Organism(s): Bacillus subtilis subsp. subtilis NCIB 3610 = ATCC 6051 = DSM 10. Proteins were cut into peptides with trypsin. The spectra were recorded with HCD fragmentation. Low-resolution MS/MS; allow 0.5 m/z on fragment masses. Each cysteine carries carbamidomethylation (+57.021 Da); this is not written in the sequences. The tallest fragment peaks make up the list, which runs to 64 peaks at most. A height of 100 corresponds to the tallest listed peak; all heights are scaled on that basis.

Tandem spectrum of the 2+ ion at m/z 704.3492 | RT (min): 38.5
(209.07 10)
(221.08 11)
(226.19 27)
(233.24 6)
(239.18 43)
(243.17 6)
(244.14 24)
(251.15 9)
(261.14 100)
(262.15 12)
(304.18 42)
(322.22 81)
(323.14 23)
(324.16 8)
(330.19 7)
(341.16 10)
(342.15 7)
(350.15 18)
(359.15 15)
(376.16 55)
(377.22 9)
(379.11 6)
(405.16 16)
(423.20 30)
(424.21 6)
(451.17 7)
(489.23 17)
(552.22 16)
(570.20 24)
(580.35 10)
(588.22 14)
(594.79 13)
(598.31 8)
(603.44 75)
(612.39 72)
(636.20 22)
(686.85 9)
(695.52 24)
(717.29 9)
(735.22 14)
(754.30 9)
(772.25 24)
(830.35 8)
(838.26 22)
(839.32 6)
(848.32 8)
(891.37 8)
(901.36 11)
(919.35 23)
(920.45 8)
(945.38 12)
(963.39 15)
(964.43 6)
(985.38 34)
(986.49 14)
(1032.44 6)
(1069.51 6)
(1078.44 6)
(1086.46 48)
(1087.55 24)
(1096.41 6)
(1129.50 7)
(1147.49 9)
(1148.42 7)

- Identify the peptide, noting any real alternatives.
  AIHTFSDFIDNK
How sure: 0.99

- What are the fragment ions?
  243.17: y_2-H2O
244.14: y_2-NH3
261.14: y_2
304.18: b_3-H2O
322.22: b_3
359.15: y_3-NH3
376.16: y_3
377.22: y_3 13C
405.16: b_4-H2O
423.20: b_4
424.21: b_4 13C
489.23: y_4
552.22: b_5-H2O
570.20: b_5
603.44: y_10-H2O²⁺
612.39: y_10²⁺
636.20: y_5
695.52: p-H2O²⁺
754.30: b_7-H2O
772.25: b_7
838.26: y_7
839.32: y_7 13C
891.37: a_8
901.36: b_8-H2O
919.35: b_8
920.45: b_8 13C
985.38: y_8
986.49: y_8 13C
1032.44: b_9
1069.51: y_9-NH3
1086.46: y_9
1087.55: y_9 13C
1129.50: b_10-H2O
1147.49: b_10
1148.42: b_10 13C

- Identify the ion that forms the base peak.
  The m/z 261.14 peak is y_2, meaning the last 2 residues (NK), charge 1+.

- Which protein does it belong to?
  Cyclo(L-leucyl-L-leucyl) synthase (yvmC, O34351), residues 113 to 124.

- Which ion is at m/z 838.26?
  m/z 838.26 is identified as y_7, representing the last 7 residues (SDFIDNK), charge 1+.